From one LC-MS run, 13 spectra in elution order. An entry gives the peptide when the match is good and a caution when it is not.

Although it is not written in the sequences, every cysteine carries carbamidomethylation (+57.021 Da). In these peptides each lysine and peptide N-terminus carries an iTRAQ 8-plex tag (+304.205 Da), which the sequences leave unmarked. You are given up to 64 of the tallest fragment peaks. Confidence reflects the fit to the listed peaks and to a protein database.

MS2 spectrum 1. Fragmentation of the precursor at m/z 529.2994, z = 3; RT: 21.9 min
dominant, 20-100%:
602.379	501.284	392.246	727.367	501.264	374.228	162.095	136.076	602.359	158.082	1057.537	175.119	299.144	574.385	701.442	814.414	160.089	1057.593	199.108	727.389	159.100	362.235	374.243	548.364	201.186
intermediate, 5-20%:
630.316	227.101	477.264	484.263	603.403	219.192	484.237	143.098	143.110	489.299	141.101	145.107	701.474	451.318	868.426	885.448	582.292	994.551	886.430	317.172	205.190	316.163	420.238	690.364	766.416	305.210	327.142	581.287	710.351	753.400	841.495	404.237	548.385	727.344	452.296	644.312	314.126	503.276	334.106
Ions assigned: 175.119 [y1] | 501.284 [y5] | 630.316 [y6] | 727.367 [y7] | 814.414 [y8] | 885.448 [y9] | 392.246 [b1] | 489.299 [b2] | 602.379 [b3] | 701.442 [b4] | 316.163 [y3-NH3] | 710.351 [y7-NH3] | 868.426 [y9-NH3] | 484.237 [y10-NH3++] | 841.495 [b6-H2O] | 574.385 [a3]
Proposed peptide: SPLVASPEPASAR
Posterior probability: 99%
Bond coverage: 9 of 12

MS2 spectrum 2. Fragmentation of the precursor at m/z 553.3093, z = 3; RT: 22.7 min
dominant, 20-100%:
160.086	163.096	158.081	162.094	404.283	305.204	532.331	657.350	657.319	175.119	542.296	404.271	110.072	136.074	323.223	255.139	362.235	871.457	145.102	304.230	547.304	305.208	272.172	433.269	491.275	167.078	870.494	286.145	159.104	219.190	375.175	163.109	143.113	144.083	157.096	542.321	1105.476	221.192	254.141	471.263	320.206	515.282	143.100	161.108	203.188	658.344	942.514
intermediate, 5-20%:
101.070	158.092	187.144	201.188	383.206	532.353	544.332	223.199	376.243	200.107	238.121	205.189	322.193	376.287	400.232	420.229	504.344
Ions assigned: 175.119 [y1] | 272.172 [y2] | 400.232 [y3] | 471.263 [y4] | 542.296 [y5] | 657.319 [y6] | 871.457 [y8] | 942.514 [y9] | 404.283 [b1] | 532.331 [b2] | 158.092 [y1-NH3] | 383.206 [y3-NH3] | 870.494 [b6-H2O] | 376.287 [a1] | 504.344 [a2] | 547.304 [p-H2O+++] | 101.070 [imm Q]
Proposed peptide: VQPSATLDAAQPR
Posterior probability: 99%
Bond coverage: 10 of 12

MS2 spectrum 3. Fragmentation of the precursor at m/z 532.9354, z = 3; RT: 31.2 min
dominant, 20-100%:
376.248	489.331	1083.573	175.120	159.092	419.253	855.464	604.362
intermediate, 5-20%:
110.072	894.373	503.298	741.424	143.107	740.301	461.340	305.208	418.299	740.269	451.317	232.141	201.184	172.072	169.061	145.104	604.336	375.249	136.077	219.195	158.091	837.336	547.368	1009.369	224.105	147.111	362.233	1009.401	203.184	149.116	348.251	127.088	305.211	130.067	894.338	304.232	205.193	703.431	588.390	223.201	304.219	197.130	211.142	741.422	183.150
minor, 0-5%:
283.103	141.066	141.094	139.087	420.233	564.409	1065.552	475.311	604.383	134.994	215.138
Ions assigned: 175.120 [y1] | 232.141 [y2] | 362.233 [b1] | 158.091 [y1-NH3] | 159.092 [imm W] | 305.211 [intact tag]
Proposed peptide: GTCWQTVIDGR
Posterior probability: 45%
Other possibilities: other (confidence 55%)

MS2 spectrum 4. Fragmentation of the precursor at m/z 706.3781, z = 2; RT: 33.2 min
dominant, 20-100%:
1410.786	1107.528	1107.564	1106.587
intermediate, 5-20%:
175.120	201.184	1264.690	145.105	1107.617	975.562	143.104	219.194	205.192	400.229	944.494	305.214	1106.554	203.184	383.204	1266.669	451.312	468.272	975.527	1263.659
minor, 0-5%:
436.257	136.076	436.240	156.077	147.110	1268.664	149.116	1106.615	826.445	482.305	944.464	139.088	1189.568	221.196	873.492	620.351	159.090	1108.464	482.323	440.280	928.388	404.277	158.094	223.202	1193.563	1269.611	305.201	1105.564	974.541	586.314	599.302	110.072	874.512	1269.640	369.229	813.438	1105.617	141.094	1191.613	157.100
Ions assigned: 175.120 [y1] | 400.229 [y4] | 586.314 [y5] | 813.438 [y7] | 944.464 [y8] | 468.272 [b1] | 826.445 [b4] | 158.094 [y1-NH3] | 383.204 [y4-NH3] | 440.280 [a1] | 136.076 [imm Y] | 159.090 [imm W] | 305.214 [intact tag]
Proposed peptide: YMVQWPGAR
Posterior probability: 90%
Bond coverage: 5 of 8

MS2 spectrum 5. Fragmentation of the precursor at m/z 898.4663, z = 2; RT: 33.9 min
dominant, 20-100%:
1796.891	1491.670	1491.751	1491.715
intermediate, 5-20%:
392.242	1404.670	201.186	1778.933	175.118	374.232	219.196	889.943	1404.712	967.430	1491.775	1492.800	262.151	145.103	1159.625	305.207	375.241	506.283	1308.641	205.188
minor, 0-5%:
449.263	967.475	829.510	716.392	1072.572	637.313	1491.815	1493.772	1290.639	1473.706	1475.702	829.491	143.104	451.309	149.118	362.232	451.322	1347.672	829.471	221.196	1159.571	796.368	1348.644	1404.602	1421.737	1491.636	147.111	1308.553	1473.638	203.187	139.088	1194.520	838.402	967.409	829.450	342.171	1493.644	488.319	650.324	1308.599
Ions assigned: 175.118 [y1] | 262.151 [y2] | 375.241 [y3] | 488.319 [y4] | 716.392 [y6] | 829.491 [y7] | 1072.572 [y9] | 1159.625 [y10] | 1290.639 [y11] | 1347.672 [y12] | 1404.670 [y13] | 392.242 [b1] | 449.263 [b2] | 506.283 [b3] | 838.402 [b6] | 967.430 [b7] | 1308.599 [b10] | 637.313 [y11-NH3++] | 889.943 [p-NH3++]
Proposed peptide: SGGMSNELNNIISR
Posterior probability: 99%
Bond coverage: 12 of 13

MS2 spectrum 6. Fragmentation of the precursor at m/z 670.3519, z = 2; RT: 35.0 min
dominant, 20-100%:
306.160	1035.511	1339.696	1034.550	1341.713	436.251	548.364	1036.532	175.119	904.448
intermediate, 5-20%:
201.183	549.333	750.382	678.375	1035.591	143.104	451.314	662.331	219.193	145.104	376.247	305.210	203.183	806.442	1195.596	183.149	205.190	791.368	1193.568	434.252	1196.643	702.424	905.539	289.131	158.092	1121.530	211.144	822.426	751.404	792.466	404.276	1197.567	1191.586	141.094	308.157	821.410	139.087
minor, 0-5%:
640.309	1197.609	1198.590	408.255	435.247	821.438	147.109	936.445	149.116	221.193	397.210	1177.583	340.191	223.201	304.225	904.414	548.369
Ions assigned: 175.119 [y1] | 306.160 [y2] | 662.331 [y5] | 791.368 [y6] | 904.448 [y7] | 436.251 [b1] | 549.333 [b2] | 678.375 [b3] | 806.442 [b4] | 1034.550 [b6] | 158.092 [y1-NH3] | 289.131 [y2-NH3] | 408.255 [a1] | 1339.696 [p] | 305.210 [intact tag]
Proposed peptide: MLEQLDMR
Posterior probability: 99%
Bond coverage: 6 of 7

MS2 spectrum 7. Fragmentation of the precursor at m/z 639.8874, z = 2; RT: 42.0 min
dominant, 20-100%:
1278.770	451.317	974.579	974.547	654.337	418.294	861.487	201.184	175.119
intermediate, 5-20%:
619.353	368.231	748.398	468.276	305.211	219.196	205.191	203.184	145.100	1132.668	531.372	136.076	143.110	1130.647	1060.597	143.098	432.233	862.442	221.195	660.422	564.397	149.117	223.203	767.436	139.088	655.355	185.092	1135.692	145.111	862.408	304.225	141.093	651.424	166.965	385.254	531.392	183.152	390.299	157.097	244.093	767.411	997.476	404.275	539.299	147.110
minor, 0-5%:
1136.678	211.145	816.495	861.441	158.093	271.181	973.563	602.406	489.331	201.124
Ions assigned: 175.119 [y1] | 385.254 [y3] | 619.353 [y5] | 748.398 [y6] | 861.487 [y7] | 418.294 [b1] | 660.422 [b3] | 158.093 [y1-NH3] | 368.231 [y3-NH3] | 973.563 [b6-H2O] | 390.299 [a1] | 1278.770 [p] | 305.211 [intact tag]
Proposed peptide: LIEFSPLR
Posterior probability: 99%
Bond coverage: 5 of 7

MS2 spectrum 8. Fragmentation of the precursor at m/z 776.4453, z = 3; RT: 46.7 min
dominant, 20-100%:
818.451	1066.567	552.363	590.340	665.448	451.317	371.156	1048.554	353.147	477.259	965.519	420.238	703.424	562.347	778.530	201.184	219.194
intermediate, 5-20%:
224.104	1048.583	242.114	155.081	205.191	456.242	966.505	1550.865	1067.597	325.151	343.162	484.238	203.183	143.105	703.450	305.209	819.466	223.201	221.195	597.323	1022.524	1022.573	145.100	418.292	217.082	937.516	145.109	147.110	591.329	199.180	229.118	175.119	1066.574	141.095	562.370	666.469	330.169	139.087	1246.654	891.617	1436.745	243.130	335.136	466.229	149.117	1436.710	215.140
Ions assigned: 451.317 [y1] | 552.363 [y2] | 665.448 [y3] | 778.530 [y4] | 891.617 [y5] | 420.238 [b1] | 477.259 [b2] | 590.340 [b3] | 703.424 [b4] | 818.451 [b5] | 965.519 [b6] | 1066.574 [b7] | 1436.710 [b11] | 1048.554 [b7-H2O] | 562.347 [a3] | 155.081 [internal PG] | 215.140 [internal IT] | 217.082 [internal SE] | 229.118 [internal ID] | 242.114 [internal PGS] | 243.130 [internal EL] | 343.162 [internal TPGS] | 371.156 [internal PGSE] | 484.238 [internal PGSEL] | 597.323 [internal PGSELL] | 305.209 [intact tag]
Proposed peptide: DGIIDFTPGSELLITK
Posterior probability: 99%
Bond coverage: 12 of 15

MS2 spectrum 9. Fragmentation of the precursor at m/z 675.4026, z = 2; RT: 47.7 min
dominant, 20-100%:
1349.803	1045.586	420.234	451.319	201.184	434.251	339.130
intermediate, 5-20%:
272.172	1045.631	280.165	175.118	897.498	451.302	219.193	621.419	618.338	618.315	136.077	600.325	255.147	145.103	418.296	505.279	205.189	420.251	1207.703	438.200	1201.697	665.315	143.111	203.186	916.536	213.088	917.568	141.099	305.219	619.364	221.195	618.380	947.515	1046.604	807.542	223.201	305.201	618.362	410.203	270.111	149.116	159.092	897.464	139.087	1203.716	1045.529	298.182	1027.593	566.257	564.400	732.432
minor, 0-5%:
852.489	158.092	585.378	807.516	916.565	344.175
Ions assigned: 175.118 [y1] | 272.172 [y2] | 585.378 [y5] | 732.432 [y6] | 916.565 [y8] | 434.251 [b1] | 618.380 [b3] | 852.489 [b5] | 158.092 [y1-NH3] | 255.147 [y2-NH3] | 1349.803 [p]
Proposed peptide: EAIFSLLPR
Posterior probability: 90%
Bond coverage: 6 of 8

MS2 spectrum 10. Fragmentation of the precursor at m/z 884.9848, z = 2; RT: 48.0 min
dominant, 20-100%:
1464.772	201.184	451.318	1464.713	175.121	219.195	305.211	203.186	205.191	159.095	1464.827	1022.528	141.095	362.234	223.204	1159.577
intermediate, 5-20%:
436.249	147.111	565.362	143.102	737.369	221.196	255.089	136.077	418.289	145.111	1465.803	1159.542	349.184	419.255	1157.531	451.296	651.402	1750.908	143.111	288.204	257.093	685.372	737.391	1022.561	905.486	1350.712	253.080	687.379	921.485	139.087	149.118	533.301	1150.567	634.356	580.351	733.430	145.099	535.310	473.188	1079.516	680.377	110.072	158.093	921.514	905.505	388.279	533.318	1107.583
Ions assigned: 175.121 [y1] | 288.204 [y2] | 733.430 [y6] | 921.485 [y8] | 1022.561 [y9] | 1350.712 [y12] | 362.234 [b1] | 419.255 [b2] | 533.301 [b3] | 634.356 [b4] | 905.505 [b7] | 1107.583 [b9] | 158.093 [y1-NH3] | 1464.772 [b12-NH3]
Proposed peptide: GGNTLTGMALNFIR
Posterior probability: 99%
Bond coverage: 11 of 13

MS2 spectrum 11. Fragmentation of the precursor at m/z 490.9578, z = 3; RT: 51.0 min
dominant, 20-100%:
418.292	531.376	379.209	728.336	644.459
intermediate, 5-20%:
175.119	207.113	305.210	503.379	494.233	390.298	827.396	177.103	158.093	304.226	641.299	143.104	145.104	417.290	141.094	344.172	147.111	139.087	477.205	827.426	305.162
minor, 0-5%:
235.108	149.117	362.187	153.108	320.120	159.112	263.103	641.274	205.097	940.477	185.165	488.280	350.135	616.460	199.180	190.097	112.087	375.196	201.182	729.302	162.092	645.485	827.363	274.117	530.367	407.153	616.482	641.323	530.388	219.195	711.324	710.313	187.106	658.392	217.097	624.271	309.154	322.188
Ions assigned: 175.119 [y1] | 322.188 [y2] | 379.209 [y3] | 494.233 [y4] | 641.299 [y5] | 728.336 [y6] | 827.396 [y7] | 940.477 [y8] | 418.292 [b1] | 531.376 [b2] | 644.459 [b3] | 158.093 [y1-NH3] | 305.162 [y2-NH3] | 362.187 [y3-NH3] | 477.205 [y4-NH3] | 624.271 [y5-NH3] | 710.313 [y6-H2O] | 390.298 [a1] | 503.379 [a2] | 616.460 [a3] | 159.112 [internal VS-CO] | 187.106 [internal VS] | 205.097 [internal GF] | 263.103 [internal FD] | 320.120 [internal FDG] | 350.135 [internal SFD] | 407.153 [internal SFDG] | 112.087 [imm R-NH3] | 305.210 [intact tag]
Proposed peptide: LLLVSFDGFR
Posterior probability: 99%
Bond coverage: 9 of 9

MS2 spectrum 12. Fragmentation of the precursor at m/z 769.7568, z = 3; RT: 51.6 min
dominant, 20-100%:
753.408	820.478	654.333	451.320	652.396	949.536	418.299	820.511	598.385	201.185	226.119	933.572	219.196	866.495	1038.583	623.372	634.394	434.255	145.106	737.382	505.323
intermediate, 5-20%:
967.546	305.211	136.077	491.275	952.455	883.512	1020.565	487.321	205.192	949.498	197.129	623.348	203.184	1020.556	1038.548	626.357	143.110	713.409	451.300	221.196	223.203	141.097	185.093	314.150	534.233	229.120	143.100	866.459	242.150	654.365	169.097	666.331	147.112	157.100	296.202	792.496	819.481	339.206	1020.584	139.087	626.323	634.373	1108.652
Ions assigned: 451.320 [y1] | 598.385 [y2] | 713.409 [y3] | 883.512 [y5] | 434.255 [b1] | 491.275 [b2] | 654.333 [b3] | 753.408 [b4] | 866.495 [b5] | 967.546 [b6] | 1038.583 [b7] | 949.536 [b6-H2O] | 1020.565 [b7-H2O] | 626.357 [a3] | 136.077 [imm Y] | 305.211 [intact tag]
Proposed peptide: EGYVLTAVEGTIGDFK
Posterior probability: 99%
Bond coverage: 11 of 15

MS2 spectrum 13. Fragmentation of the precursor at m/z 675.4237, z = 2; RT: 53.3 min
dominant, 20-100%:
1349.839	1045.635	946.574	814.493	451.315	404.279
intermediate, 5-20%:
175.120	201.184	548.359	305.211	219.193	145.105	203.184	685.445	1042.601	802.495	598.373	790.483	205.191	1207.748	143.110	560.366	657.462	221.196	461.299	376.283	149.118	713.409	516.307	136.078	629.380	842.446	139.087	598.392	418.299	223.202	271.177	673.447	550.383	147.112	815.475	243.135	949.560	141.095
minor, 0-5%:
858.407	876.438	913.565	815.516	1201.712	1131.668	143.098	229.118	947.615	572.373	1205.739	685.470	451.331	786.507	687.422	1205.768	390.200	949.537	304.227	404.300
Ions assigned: 175.120 [y1] | 548.359 [y4] | 790.483 [y6] | 946.574 [y8] | 404.279 [b1] | 461.299 [b2] | 560.366 [b3] | 673.447 [b4] | 802.495 [b5] | 949.560 [b6] | 271.177 [y2-NH3] | 376.283 [a1] | 1349.839 [p] | 390.200 [internal LEF] | 305.211 [intact tag]
Proposed peptide: VGVLEFLLR
Posterior probability: 99%
Bond coverage: 7 of 8

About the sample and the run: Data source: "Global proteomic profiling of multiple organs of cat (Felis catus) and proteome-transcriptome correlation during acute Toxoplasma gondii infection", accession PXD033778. The sample was obtained from Felis catus. Recorded for this sample: time: 7 days post-infection. The enzyme used for digestion was trypsin. MS used: TripleTOF 5600.